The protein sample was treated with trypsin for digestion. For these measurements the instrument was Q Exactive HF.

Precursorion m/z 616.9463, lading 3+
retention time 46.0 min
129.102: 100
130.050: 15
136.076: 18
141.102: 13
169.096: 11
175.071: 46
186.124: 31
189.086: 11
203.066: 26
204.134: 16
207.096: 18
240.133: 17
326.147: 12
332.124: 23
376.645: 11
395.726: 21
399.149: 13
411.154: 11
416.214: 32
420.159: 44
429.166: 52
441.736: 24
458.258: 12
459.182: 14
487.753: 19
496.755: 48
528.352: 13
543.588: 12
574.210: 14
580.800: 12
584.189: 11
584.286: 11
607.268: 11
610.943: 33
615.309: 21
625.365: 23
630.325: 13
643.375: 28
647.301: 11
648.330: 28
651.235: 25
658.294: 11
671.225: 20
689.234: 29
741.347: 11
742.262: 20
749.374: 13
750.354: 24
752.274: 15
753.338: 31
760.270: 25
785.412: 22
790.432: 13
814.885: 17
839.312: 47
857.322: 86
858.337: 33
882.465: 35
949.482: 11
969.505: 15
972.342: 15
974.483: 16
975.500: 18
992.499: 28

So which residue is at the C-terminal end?
Serine, written S.

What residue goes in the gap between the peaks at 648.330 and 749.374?
The gap equals 101.044 and corresponds to threonine (T), which has a residue mass of 101.048.

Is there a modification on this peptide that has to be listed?
Negative.

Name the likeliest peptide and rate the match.
DSFGKLTKDPADDDHTS (prob. 0.99)

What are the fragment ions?
141.102 (PA-CO internal); 169.096 (PA internal); 175.071 (a2); 186.124 (GK internal); 189.086 (y2-H2O); 203.066 (b2); 207.096 (y2); 326.147 (y3-H2O); 332.124 (b3-H2O); 399.149 (DPAD internal); 420.159 (y8-H2O^2+); 429.166 (y8^2+); 458.258 (LTKD internal); 459.182 (y4); 487.753 (b9-H2O^2+); 496.755 (b9^2+); 574.210 (y5); 580.800 (b11^2+); 610.943 (precursor-H2O^3+); 630.325 (b6-H2O); 648.330 (b6); 651.235 (PADDDH internal); 671.225 (y6-H2O); 689.234 (y6); 741.347 (y14-H2O^2+); 742.262 (y7-H2O); 749.374 (b7); 750.354 (y14^2+); 753.338 (b14^2+); 760.270 (y7); 814.885 (y15-H2O^2+); 839.312 (y8-H2O); 857.322 (y8); 972.342 (y9); 974.483 (b9-H2O); 992.499 (b9)

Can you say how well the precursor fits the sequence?
Since the calculated m/z is 616.9464, the error works out to -0.2 ppm.

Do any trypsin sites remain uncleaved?
It contains 2, located after K5 and K8.

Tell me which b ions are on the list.
b2, b6, b7, b9, b11 and b14.

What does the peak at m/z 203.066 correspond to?
At m/z 203.066 the ion is b2, which denotes the first 2 residues (DS), charge 1+.